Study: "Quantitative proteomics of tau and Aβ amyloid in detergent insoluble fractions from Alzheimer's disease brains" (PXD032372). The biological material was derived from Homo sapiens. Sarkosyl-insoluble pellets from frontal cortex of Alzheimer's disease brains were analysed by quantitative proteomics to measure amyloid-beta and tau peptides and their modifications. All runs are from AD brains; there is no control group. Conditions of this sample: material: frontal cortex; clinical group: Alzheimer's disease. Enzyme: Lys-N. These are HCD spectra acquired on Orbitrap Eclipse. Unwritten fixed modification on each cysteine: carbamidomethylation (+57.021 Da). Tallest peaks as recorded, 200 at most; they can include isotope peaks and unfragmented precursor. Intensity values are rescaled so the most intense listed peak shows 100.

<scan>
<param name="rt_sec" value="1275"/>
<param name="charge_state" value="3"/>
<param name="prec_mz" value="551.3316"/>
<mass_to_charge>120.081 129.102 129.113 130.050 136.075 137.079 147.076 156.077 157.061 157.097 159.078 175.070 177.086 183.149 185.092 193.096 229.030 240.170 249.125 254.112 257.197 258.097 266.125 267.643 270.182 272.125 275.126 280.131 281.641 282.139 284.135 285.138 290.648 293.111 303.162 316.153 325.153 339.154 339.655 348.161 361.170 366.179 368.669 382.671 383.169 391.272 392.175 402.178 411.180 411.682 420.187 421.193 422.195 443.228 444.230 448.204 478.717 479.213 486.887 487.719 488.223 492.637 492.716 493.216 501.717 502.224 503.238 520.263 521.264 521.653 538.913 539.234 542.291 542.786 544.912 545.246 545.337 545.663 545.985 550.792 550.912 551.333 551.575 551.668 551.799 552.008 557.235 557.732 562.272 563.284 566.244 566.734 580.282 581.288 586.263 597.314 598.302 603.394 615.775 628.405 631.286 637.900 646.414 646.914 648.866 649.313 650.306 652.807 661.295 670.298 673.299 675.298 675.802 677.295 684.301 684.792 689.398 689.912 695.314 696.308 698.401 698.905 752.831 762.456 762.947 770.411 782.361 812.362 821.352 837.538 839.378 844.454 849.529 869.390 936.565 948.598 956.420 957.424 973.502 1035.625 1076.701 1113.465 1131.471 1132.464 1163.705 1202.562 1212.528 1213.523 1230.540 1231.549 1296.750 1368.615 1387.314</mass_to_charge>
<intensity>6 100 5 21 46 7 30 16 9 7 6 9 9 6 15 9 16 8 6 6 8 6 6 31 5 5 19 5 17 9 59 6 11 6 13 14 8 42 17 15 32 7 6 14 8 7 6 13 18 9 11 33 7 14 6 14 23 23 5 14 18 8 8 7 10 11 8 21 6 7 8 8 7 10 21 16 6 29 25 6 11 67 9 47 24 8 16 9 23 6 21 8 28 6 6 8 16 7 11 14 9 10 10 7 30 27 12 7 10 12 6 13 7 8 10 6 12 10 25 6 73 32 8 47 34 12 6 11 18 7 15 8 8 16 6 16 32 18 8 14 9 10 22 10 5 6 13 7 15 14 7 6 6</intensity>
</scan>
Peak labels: 129.102 [b(2) 2+] | 698.401 [y(14) 2+] | 551.333 [parent 3+] | 762.456 [y(15) 2+] | 551.668 [parent 3+ iso1] | 698.905 [y(14) 2+ iso1] | 361.170 [y(4)] | 648.866 [y(13) 2+] | 545.663 [parent-NH3 3+] | 448.204 [y(5)] | 689.398 [y(14)-H2O 2+] | 770.411 [y(8)] | 646.414 [b(12) 2+] | 637.900 [b(12)-NH3 2+] | 177.086 [y(2)] | 1076.701 [b(10)] | 240.170 [b(2)-NH3] | 257.197 [b(2)] | 1296.750 [y(13)] | 391.272 [b(7) 2+] | 646.914 [b(12) 2+ iso1] | 254.112 [internal-SPS-H2O] | 545.337 [parent-H2O 3+] | 159.078 [y(2)-H2O] | 129.113 [immonium R] | 272.125 [internal-SPS] | 270.182 [internal-VAV]
Proposed peptide: KKVAVVRTPPKSPSSA
Confidence: almost certain
Mods: none
Molecular formula: C73H130N22O21
Theoretical neutral mass: 1650.9781 Da
Matched intensity: 27%
Protein: Microtubule-associated protein tau (MAPT, P10636)
Protein's organism: Homo sapiens
Neutral mass: 1650.973 Da